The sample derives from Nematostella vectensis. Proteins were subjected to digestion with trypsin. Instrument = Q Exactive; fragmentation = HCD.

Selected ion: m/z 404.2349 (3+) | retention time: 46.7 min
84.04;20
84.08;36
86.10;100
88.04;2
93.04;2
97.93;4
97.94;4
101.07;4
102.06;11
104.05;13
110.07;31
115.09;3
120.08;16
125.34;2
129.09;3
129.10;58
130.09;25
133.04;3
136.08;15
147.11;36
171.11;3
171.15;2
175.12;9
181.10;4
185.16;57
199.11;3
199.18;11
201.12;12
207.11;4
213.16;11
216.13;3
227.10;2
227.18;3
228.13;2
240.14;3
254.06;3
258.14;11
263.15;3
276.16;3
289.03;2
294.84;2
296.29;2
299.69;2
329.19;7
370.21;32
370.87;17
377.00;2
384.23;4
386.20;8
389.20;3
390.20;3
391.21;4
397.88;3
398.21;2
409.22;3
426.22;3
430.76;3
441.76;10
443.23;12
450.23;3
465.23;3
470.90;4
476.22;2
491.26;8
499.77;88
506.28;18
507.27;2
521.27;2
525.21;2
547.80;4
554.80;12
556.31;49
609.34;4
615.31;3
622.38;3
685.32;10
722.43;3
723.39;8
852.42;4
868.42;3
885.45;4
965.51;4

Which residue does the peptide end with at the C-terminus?
Lysine, i.e. K.

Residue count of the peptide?
The peptide is 10 residues long.

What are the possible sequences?
VLLNRPQNEK
Est. probability: 99%

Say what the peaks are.
86.10 = Imm-L/I | 499.77 = y8++ | 129.10 = y1-H2O+ | 185.16 = a2+ | 556.31 = y9++ | 147.11 = y1+ | 84.08 = Imm-K-NH3 | 130.09 = y1-NH3+ | 84.04 = Imm-E-H2O | 443.23 = y7++ | 199.18 = internal-LL-CO | 213.16 = b2+ | 258.14 = y2-H2O+ | 102.06 = Imm-E | 491.26 = y8-NH3++ | 547.80 = y9-NH3++ | 384.23 = internal-LNR | 101.07 = Imm-Q | 885.45 = y7+ | 227.18 = internal-LL | 276.16 = y2+ | 615.31 = y5+ | 390.20 = y3+ | 868.42 = y7-NH3+ | 228.13 = internal-LN

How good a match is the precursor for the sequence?
Calculated m/z 404.2349 implies an error of -0.1 ppm.

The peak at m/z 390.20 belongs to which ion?
Peak m/z 390.20 -> y3+: the last 3 residues (NEK), charge 1+.